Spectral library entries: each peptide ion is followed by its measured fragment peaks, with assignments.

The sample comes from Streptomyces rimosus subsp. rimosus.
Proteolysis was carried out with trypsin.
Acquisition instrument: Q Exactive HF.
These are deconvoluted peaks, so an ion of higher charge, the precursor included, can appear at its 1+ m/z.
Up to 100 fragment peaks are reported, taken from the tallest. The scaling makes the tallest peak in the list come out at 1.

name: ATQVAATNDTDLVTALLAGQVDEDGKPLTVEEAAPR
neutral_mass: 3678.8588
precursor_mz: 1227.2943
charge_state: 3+
peak_mz,rel. int.,assignment
272.172,0.131,y2
282.144,0.031,
283.141,0.415,b3-H2O
299.172,0.046,QVA internal
301.151,0.418,b3
325.187,0.045,
329.182,0.040,TQV internal
343.207,0.077,y3
353.178,0.070,
372.186,0.033,
372.225,0.071,a4
382.209,0.042,b4-H2O
384.189,0.039,
400.220,0.301,b4
414.246,0.108,y4
426.235,0.060,
436.220,0.048,
443.263,0.035,a5
453.247,0.082,b5-H2O
454.232,0.064,b5-NH3
471.258,0.194,b5
497.272,0.035,
507.256,0.038,
524.280,0.112,b6-H2O
543.293,0.078,y5
544.283,0.032,
625.330,0.061,b7-H2O
643.349,0.030,b7
658.306,0.034,
672.335,0.131,y6
713.310,0.031,
759.353,0.038,
771.403,0.050,y7
802.359,0.032,
812.371,0.106,
830.389,0.071,
872.446,0.130,y8
884.405,0.040,
901.423,0.037,
913.428,0.032,
931.437,0.039,
943.467,0.051,
984.470,0.057,
1013.495,0.087,
1044.522,0.030,
1056.535,0.052,
1064.557,0.032,
1082.585,1.000,y10
1111.549,0.029,
1115.560,0.057,
1126.569,0.054,
1183.573,0.031,b12-H2O
1186.589,0.064,
1210.663,0.039,y11
1211.651,0.032,
1240.165,0.067,y24++
1267.702,0.562,y12
1282.644,0.040,b13-H2O
1296.714,0.049,y25++
1299.673,0.055,
1382.728,0.166,y13
1511.768,0.281,y14
1519.292,0.059,y29++
1520.720,0.058,
1539.762,0.043,
1608.803,0.045,y15-H2O
1626.799,0.305,y15
1632.776,0.053,
1642.817,0.044,
1725.865,0.251,y16
1836.917,0.035,y17-NH3
1853.927,0.072,y17
1892.927,0.051,y18-H2O
1910.948,0.828,y18
1963.961,0.073,y19-H2O
1981.984,0.194,y19
1982.000,0.204,
1984.941,0.033,
2095.071,0.502,y20
2208.155,0.352,y21
2279.191,0.292,y22
2380.238,0.480,y23
2380.263,0.070,
2479.274,0.043,
2479.296,0.161,y24
2592.393,0.160,y25
2594.361,0.046,
2707.417,0.095,y26
2808.461,0.266,b28
2905.480,0.033,y28-H2O
2923.490,0.209,y28
3037.529,0.239,y29
3120.548,0.127,b31-NH3
3138.573,0.687,y30
3191.590,0.198,y31-H2O
3209.609,0.657,y31
3261.638,0.077,
3264.624,0.081,
3280.650,0.691,y32
3379.715,0.180,y33
Match confidence: 99%

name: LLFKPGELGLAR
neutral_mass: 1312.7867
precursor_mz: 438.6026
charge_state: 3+
peak_mz,rel. int.,assignment
98.097,0.060,
101.072,0.050,
102.055,0.040,imm. E
104.054,0.076,
106.045,0.022,
110.072,0.294,
112.087,0.042,imm. R-NH3
112.113,0.052,
115.087,0.040,
116.108,0.090,
120.081,0.248,imm. F
127.087,0.023,
129.103,0.997,
130.066,0.024,
130.086,0.028,
136.076,0.170,
141.066,0.022,
143.119,0.123,
147.113,0.063,
155.082,0.057,
155.118,0.118,
157.098,0.137,
157.134,0.040,
158.092,0.031,y1-NH3
159.092,0.067,
166.086,0.026,
169.097,0.037,
169.134,0.059,
170.060,0.027,
171.113,0.034,
171.150,0.117,
173.129,0.102,
175.088,0.022,
175.120,0.231,y1
176.093,0.048,
183.114,0.342,
183.149,0.090,
185.128,0.040,
187.089,0.028,
187.144,0.039,
191.080,0.033,
195.089,0.022,
197.129,0.067,
199.145,0.078,
199.181,0.290,a2
201.124,0.068,
205.097,0.027,
207.114,0.046,
211.144,0.105,
211.180,0.023,
212.102,0.021,
213.087,0.023,
213.160,0.037,
215.139,0.032,
223.108,0.030,
225.197,0.038,
226.119,0.035,
227.176,0.088,b2
228.172,0.034,
231.150,0.023,
233.166,0.037,
237.161,0.045,
240.135,0.243,
246.156,0.031,y2
256.167,0.050,
273.185,0.042,
276.172,0.088,
282.182,0.148,
284.125,0.042,PGE internal
294.183,0.129,
310.213,0.026,
311.208,0.074,
325.187,0.023,
339.204,0.574,
341.146,0.021,
389.202,0.055,
389.704,0.065,
393.250,0.025,
410.224,0.034,
410.277,0.053,
416.263,0.170,y4
420.230,0.038,
462.274,0.024,y9-NH3++
470.782,0.069,y9++
529.352,0.068,y5
551.299,0.032,
563.330,0.033,
567.313,0.021,PGELGL internal
675.372,0.023,
676.421,0.051,
680.344,0.053,
681.511,0.051,
699.522,0.144,
706.389,0.023,
715.410,0.095,y7
721.451,0.117,
777.399,0.102,
778.399,0.130,
812.465,1.000,y8
854.488,0.076,
Match confidence: 99%

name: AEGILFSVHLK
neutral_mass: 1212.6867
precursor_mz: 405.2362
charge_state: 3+
peak_mz,rel. int.,assignment
84.045,0.107,imm. E-H2O
84.082,0.081,imm. K-NH3
86.097,1.000,imm. L/I
88.040,0.012,
101.071,0.022,
102.056,0.379,imm. E
104.053,0.029,
106.044,0.013,
110.060,0.017,
110.072,0.253,imm. H
112.087,0.016,
115.087,0.026,
120.081,0.405,imm. F
127.087,0.018,
128.071,0.026,
129.103,0.086,y1-H2O
130.066,0.013,
130.086,0.040,y1-NH3
136.076,0.040,
138.055,0.017,
138.066,0.017,
143.118,0.463,GI-CO internal
147.113,0.081,y1
155.082,0.183,
156.066,0.011,
158.093,0.013,
159.092,0.016,
159.113,0.015,SV-CO internal
169.060,0.013,EG-H2O internal
169.097,0.018,SV-H2O internal
169.134,0.010,
171.113,0.187,GI internal
173.092,0.530,a2
175.119,0.092,
184.060,0.011,
185.129,0.015,
185.165,0.014,
187.072,0.055,EG internal
187.108,0.012,SV internal
191.080,0.035,
199.181,0.040,IL-CO internal
201.087,0.215,b2
201.124,0.015,
207.113,0.014,FS-CO internal
209.140,0.017,VH-CO internal
223.156,0.048,HL-CO internal
227.176,0.013,IL internal
233.165,0.119,LF-CO internal
235.107,0.014,FS internal
237.136,0.033,VH internal
239.176,0.016,
251.151,0.144,HL internal
254.149,0.036,
258.109,0.074,b3
260.198,0.064,y2
261.160,0.028,LF internal
276.166,0.029,
284.198,0.051,GIL internal
300.155,0.028,EGI internal
306.158,0.048,SVH-H2O internal
324.167,0.149,SVH internal
330.182,0.017,LFS-H2O internal
343.199,0.042,a4
348.193,0.014,LFS internal
350.220,0.021,VHL internal
365.717,0.024,y6++
371.192,0.030,b4
379.246,0.013,y3-H2O
387.204,0.016,
397.257,0.194,y3
422.258,0.013,y7++
437.252,0.063,SVHL internal
443.239,0.044,
471.236,0.102,FSVH internal
472.294,0.013,
496.326,0.046,y4
556.328,0.056,
566.311,0.031,
583.357,0.258,y5
584.329,0.143,
602.336,0.013,
669.407,0.010,
697.403,0.035,
712.411,0.037,y6-H2O
730.426,0.322,y6
843.510,0.169,y7
Match confidence: 99%

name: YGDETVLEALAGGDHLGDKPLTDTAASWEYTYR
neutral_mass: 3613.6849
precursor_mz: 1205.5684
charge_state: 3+
peak_mz,rel. int.,assignment
302.099,0.032,GDE internal
312.156,0.040,
328.114,0.023,DET-H2O internal
336.119,0.142,b3
346.125,0.027,DET internal
385.135,0.047,
402.129,0.024,
403.146,0.031,GDET internal
437.167,0.052,a4
439.230,0.027,y3
447.150,0.023,b4-H2O
465.161,0.086,b4
480.220,0.024,
484.204,0.068,
502.213,0.031,
519.208,0.035,
548.198,0.126,b5-H2O
551.269,0.030,
566.210,0.078,b5
597.289,0.027,
602.291,0.066,y4
619.272,0.026,
620.258,0.040,
629.256,0.026,
637.282,0.048,a6
647.267,0.147,b6-H2O
652.267,0.030,
665.276,0.085,b6
715.336,0.029,
723.310,0.067,
731.340,0.050,y5
733.336,0.034,
751.344,0.025,
760.347,0.061,b7-H2O
778.361,0.047,b7
780.362,0.062,y13-NH3++
815.375,0.024,
836.400,0.026,
851.401,0.055,
864.420,0.046,
889.393,0.046,b8-H2O
907.418,0.094,
917.414,0.061,y6
960.432,0.048,b9-H2O
964.486,0.047,
977.505,0.024,
978.445,0.091,b9
1004.448,0.128,y7
1034.521,0.048,
1036.490,0.057,
1073.519,0.023,b10-H2O
1075.485,0.143,y8
1091.535,0.056,b10
1146.524,0.106,y9
1149.553,0.085,
1162.575,0.032,b11
1164.567,0.051,
1227.080,0.126,y22++
1227.571,0.272,y22++ 13C
1247.573,0.307,y10
1264.081,0.067,
1277.642,0.093,
1320.629,0.063,
1362.598,0.120,y11
1378.667,0.023,
1421.167,0.029,
1463.646,0.166,y12
1528.689,0.023,b15
1577.747,0.032,
1641.767,0.032,b16
1673.781,0.762,y14
1703.855,0.037,
1783.866,0.033,y15-H2O
1801.878,0.402,y15
1813.829,0.045,b18
1916.908,0.045,y16
1973.928,0.214,y17
1975.911,0.056,
2087.008,0.128,y18
2224.067,0.407,y19
2339.109,0.048,y20
2396.119,0.091,y21
2435.125,0.064,y22-H2O
2506.164,0.084,y23-H2O
2524.177,0.531,y23
2620.247,0.052,y24-NH3
2637.264,0.389,y24
2690.290,0.074,y25-H2O
2708.305,0.553,y25
2710.285,0.114,
2819.323,0.200,y26-H2O
2837.345,0.626,y26
2914.406,0.045,
2932.401,0.141,y27-H2O
2950.430,1.000,y27
3030.481,0.029,
3049.498,0.319,y28
3132.533,0.034,y29-H2O
3150.533,0.196,y29
3597.715,0.025,
Match confidence: 99%